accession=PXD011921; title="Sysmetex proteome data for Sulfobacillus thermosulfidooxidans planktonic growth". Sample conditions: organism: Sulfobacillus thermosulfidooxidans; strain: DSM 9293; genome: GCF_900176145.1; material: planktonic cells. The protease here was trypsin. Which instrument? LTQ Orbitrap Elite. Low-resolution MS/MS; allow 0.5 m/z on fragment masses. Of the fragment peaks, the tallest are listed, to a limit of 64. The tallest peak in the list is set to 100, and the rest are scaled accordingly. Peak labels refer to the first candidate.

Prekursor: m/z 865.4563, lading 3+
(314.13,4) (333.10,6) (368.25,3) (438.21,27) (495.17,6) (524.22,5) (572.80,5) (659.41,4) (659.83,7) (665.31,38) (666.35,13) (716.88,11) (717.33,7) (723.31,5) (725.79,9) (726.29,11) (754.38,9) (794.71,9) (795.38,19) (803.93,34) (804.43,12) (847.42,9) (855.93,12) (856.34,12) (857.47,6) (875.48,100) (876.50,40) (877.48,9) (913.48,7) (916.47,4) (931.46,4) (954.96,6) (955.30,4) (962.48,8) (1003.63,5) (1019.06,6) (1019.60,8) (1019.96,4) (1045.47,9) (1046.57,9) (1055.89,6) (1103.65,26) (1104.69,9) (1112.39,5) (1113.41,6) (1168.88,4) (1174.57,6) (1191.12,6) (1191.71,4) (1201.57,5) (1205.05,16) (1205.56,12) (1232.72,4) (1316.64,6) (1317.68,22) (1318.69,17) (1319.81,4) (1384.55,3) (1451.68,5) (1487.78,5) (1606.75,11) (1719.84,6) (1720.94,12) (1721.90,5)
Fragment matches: y6(2+) = 333.10, y8(2+) = 438.21, y11(2+) = 572.80, y6 = 665.31, y6 isotope = 666.35, b13-H2O(2+) = 716.88, b13(2+) = 726.29, b15-H2O(2+) or b15-NH3(2+) = 795.38, b15(2+) = 803.93, y8 = 875.48, y8 isotope = 876.50, y18(2+) = 962.48, y19(2+) = 1019.06, y10 = 1045.47, b23-H2O(2+) = 1201.57, b15 = 1606.75, b16 = 1719.84
Proposed sequence: TLDDLLVGHEDLEVGLPLPHAQGR
Confidence: fairly confident
Next best: -
Molecular formula: C114H184N32O37
Calculated monoisotopic mass: 2593.3500 Da
Error: -1.1 ppm
Cleavages seen: 7 of 23
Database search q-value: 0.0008